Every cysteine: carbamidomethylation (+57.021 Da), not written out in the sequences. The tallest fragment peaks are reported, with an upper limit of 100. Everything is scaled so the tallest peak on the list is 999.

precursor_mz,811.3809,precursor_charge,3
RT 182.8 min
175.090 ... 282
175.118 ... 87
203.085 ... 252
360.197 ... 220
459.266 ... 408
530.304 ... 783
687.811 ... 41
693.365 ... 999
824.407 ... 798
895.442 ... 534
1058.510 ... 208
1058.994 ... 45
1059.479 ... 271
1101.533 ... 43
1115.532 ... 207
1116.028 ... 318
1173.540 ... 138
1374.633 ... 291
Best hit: AMLDDLRNATGTDYAMYAVANR (confidence 0.99)
Modifications: none
Theoretical neutral mass: 2431.1260 Da
Error: -2.1 ppm
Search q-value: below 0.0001
From protein: NAD-specific glutamate dehydrogenase (gdhB, Q88L55)
Residues: 1584-1605
Organism: Pseudomonas putida
Assigned peaks: 175.090 -> a2, 175.118 -> y1, 203.085 -> b2, 360.197 -> y3, 459.266 -> y4, 530.304 -> y5, 687.811 -> b13++, 693.365 -> y6, 824.407 -> y7, 895.442 -> y8, 1058.510 -> y9, 1058.994 -> y19++, 1101.533 -> b10, 1115.532 -> y20++, 1116.028 -> y20++ M+1, 1173.540 -> y10, 1374.633 -> b13

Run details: Taxonomy: Pseudomonas putida KT2440. The sample: strain: PaW85 (KT2440 isogenic); material: whole cells; genotype: wild type; medium: M9 glucose + casamino acids; time: mid-log phase. Digestion: trypsin. Instrument of acquisition: LTQ Orbitrap XL.